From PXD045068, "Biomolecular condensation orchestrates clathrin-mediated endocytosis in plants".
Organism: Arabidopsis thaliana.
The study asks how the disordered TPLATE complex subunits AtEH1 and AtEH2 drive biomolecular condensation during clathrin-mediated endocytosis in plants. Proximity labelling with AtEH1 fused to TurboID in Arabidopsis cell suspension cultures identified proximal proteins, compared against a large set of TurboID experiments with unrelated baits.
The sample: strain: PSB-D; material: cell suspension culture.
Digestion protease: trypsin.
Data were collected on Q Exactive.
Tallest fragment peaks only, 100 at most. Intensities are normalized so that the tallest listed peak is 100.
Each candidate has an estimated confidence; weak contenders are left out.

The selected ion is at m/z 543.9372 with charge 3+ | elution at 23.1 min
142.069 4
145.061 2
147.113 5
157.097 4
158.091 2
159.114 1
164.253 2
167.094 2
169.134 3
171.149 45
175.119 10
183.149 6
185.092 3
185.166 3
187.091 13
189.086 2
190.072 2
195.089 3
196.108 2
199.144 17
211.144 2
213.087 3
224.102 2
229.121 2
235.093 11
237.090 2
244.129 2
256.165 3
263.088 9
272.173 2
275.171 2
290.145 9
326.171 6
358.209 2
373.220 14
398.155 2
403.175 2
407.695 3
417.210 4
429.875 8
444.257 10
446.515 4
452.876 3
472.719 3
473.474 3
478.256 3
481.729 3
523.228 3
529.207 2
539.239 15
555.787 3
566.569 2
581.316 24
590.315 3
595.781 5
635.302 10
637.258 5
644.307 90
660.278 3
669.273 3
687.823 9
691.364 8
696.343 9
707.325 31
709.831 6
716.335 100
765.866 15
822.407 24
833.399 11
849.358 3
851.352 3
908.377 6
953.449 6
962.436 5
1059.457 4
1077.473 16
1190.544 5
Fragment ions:
ion	m/z
y1+ +R	175.12
y3+ +PT	373.22
y4+ +A	444.26
y5+ +H	581.32
y6+ +D	696.34
y7+ +H	833.40
y8+ +E	962.44
y8++	481.73
y9+ +D	1077.47
y9++	539.24
y10+ +L	1190.54
y10++	595.78
y11++ +P	644.31
y12++ +S	687.82
y13++ +G	716.34
y14++ +V	765.87
b2+ +VV	199.14
b3+ +G	256.17
y1-NH3+	158.09
y8-H2O++	472.72
y9-H2O+	1059.46
y11-H2O++	635.30
y13-H2O++	707.33
a2+	171.15
int GS	145.06
int VG	157.10
int PL-CO	183.15
int SP	185.09
int PL	211.14
int LD	229.12
int VGS	244.13
int PLD	326.17
Suggested sequence: VVGSPLDEHDHAPTR - 0.99
Elemental formula: C69H108N22O24
Share of listed intensity explained: 71%